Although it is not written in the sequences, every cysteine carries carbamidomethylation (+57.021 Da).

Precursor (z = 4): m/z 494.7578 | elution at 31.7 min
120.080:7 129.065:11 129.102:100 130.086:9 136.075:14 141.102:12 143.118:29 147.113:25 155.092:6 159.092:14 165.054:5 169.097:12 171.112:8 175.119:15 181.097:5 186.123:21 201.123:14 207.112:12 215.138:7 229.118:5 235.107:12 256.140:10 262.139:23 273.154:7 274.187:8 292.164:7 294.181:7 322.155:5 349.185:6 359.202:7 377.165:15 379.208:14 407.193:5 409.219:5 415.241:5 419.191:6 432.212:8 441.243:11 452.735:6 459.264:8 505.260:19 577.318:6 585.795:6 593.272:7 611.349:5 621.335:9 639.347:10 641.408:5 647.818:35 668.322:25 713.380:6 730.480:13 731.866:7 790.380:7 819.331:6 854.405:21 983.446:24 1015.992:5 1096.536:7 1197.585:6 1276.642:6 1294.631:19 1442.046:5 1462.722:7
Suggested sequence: AGISGKPAPTIEWYKDDK
Chance of being right: 99%
Next best: none in contention
Matched intensity: 55%; Cleavages seen: 13 of 17; Taxon: Homo sapiens
Fragment ions: b2 (129.065), y1-H2O (129.102), y1-NH3 (130.086), Imm-Y (136.075), y1 (147.113), Imm-W (159.092), y2 (262.139), internal SGK (273.154), y3 (377.165), internal YKD (407.193), y6-NH3²⁺ (419.191), y10³⁺ (432.212), y4 (505.260), internal WYKD (593.272), b7 (611.349), y10²⁺ (647.818), y5 (668.322), y12²⁺ (731.866), internal PTIEWY (790.380), y6 (854.405), y7 (983.446), y8 (1096.536), y9 (1197.585), y10 (1294.631), y12 (1462.722)

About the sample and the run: This one is from Homo sapiens. Recorded for this sample: clinical group: histologically normal; time: fetal; material: heart; extract: basic reversed-phase peptide fractionation; method: basic reversed-phase fractionation, LTQ Orbitrap Elite; fraction: 02. Enzyme used for proteolysis: trypsin. The technique used to fragment the peptides was HCD.